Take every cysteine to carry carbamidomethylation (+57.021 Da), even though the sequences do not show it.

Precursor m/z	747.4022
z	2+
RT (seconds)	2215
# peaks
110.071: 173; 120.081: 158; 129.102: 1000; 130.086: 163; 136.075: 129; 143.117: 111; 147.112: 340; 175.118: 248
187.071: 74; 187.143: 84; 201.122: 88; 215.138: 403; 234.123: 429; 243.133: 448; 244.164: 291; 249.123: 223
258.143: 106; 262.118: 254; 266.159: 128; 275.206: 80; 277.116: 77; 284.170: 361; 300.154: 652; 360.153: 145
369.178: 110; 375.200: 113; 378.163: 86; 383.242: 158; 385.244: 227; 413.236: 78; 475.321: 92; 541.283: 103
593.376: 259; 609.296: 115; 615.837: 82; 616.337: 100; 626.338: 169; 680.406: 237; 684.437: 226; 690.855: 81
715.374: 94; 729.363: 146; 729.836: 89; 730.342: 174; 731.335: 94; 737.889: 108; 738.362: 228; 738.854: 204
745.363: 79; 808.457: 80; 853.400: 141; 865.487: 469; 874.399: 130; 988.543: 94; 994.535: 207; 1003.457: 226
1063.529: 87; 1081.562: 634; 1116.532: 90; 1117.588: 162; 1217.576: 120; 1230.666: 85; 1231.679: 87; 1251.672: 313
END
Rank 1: IEGLSEGQSPIVHK
Chance of being right: 99%
Modifications: none
Molecular formula: C65H108N18O22
Theoretical neutral mass: 1492.7886 Da
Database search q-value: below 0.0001
Assignments: 129.102 -> y1-H2O, 300.154 -> b3, 1081.562 -> y10, 865.487 -> y8, 243.133 -> b2, 215.138 -> a2, 284.170 -> y2, 147.112 -> y1, 1251.672 -> y12, 593.376 -> y5, 680.406 -> y6, 385.244 -> a4, 994.535 -> y9, 110.071 -> H immonium, 626.338 -> y12²⁺, 130.086 -> y1-NH3, 383.242 -> y3, 266.159 -> y2-H2O, 258.143 -> GLS internal, 541.283 -> y10²⁺, 201.122 -> LS internal, 690.855 -> y13²⁺, 808.457 -> y7, 413.236 -> b4, 187.071 -> EG internal

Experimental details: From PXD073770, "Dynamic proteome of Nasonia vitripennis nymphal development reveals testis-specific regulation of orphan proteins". The biological source of the sample is Nasonia vitripennis. Proteolysis: trypsin. Spectra from Q Exactive HF.